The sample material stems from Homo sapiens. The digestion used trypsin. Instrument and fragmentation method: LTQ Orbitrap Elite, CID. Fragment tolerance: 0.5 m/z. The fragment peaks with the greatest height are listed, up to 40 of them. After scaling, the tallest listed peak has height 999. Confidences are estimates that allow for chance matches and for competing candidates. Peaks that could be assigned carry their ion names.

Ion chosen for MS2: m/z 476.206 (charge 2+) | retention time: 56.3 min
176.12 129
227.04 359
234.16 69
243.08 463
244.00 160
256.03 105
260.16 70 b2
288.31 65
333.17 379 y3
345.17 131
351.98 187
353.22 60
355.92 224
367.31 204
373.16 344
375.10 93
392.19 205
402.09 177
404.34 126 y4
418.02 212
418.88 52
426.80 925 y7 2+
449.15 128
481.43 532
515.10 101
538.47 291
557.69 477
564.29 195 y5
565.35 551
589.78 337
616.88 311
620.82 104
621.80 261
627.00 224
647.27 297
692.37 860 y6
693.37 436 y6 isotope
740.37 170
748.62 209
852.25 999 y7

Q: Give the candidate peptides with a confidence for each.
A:
1. VC(+57.02)QC(+57.02)AEGK [0.99]

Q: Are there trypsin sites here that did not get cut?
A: No missed cleavages.

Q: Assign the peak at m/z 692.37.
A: The m/z 692.37 peak is y6, meaning the last 6 residues (QCAEGK), charge 1+.

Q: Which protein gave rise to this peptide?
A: Complement C4-A (C4A, P0C0L4), residues 1587 to 1594; the same sequence is also encoded elsewhere (other genes: 1).

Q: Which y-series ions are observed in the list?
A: y3, y4, y5, y6 and y7.